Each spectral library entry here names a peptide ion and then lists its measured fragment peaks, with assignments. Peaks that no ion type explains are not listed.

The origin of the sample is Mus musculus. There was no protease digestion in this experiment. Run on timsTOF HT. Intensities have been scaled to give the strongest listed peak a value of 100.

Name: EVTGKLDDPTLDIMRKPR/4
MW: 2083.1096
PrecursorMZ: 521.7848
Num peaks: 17
400.7535 43 y6++
409.5704 61 y10+++
458.2617 100 y7++
478.2327 47 b9++
514.8051 98 y8++
565.3345 75 y9++
585.6541 39 y15+++
604.8517 46 y10-H2O++
613.8543 64 y10++
619.3422 56 y16+++
628.3713 36 b6+
671.3778 52 y11++
725.3870 28 b7-H2O+
728.8787 28 y12++
729.3821 41 y12++ iso1
785.4256 48 y13++
840.4113 33 b8-H2O+
Est. probability: 99%

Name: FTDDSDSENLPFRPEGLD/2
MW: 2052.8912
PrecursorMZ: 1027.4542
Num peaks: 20
479.1772 5 b4+
530.2494 38 y5+
538.2177 4 a5+
566.2128 14 b5+
681.2361 16 b6+
686.3481 30 y6+
879.2982 4 b8-H2O+
897.3190 7 b8+
904.3917 4 b16++
930.4700 100 y8+
951.9215 5 b17-H2O++
960.9332 10 b17++
961.4327 16 b17++ iso1
1011.3478 4 b9+
1018.4593 9 parent-H2O++
1018.9516 18 parent-NH3++
1043.5602 10 y9+
1107.4246 9 b10-NH3+
1124.4436 29 b10+
1157.5885 5 y10+
Est. probability: 99%